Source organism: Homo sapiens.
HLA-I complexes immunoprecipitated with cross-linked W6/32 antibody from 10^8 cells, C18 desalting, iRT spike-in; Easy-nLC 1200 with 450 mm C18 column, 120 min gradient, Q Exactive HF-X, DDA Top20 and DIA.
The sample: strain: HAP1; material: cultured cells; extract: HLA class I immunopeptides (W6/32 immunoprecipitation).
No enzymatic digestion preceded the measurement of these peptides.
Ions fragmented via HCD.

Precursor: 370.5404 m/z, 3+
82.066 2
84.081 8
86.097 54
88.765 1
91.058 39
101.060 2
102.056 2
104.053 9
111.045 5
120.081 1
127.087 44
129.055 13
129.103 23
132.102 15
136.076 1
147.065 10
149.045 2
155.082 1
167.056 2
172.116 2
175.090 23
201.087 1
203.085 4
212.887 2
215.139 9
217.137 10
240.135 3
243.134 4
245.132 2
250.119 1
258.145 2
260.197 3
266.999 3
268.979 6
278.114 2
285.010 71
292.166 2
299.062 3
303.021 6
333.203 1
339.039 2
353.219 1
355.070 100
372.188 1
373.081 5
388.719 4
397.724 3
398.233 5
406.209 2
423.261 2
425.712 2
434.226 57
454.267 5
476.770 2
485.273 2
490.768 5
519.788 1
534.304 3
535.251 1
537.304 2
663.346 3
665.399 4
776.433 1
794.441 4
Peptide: AMLEKNYKL
Reliability: 99%
Also possible: none in contention
Formula: C50H84N12O14S | Calculated monoisotopic mass: 1108.5951 Da | Precursor mass error: +3.9 ppm | Share of listed intensity explained: 26% | Backbone bonds with an ion: 8 of 8 | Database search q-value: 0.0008 | Protein's organism: Homo sapiens | Order taken from the database: none
Peak assignments:
82.066 2 ?
84.081 8 immonium K-NH3
86.097 54 immonium L/I
88.765 1 ?
91.058 39 ?
101.060 2 ?
102.056 2 immonium E
104.053 9 immonium M
111.045 5 ?
120.081 1 ?
127.087 44 ?
129.055 13 ?
129.103 23 ?
132.102 15 y1
136.076 1 immonium Y
147.065 10 ?
149.045 2 ?
155.082 1 ?
167.056 2 ?
172.116 2 ?
175.090 23 a2
201.087 1 ?
203.085 4 b2
212.887 2 ?
215.139 9 ?
217.137 10 ?
240.135 3 ?
243.134 4 ?
245.132 2 ?
250.119 1 ?
258.145 2 ?
260.197 3 y2
266.999 3 ?
268.979 6 ?
278.114 2 ?
285.010 71 ?
292.166 2 ?
299.062 3 ?
303.021 6 ?
333.203 1 y5^2
339.039 2 ?
353.219 1 ?
355.070 100 ?
372.188 1 internal EKN
373.081 5 ?
388.719 4 y6-H2O^2
397.724 3 y6^2
398.233 5 ?
406.209 2 internal KNY
423.261 2 y3
425.712 2 b7^2
434.226 57 ?
454.267 5 y7^2
476.770 2 ?
485.273 2 internal LEKN
490.768 5 ?
519.788 1 y8^2
534.304 3 internal KNYK
535.251 1 internal EKNY
537.304 2 y4
663.346 3 ?
665.399 4 y5
776.433 1 y6-H2O
794.441 4 y6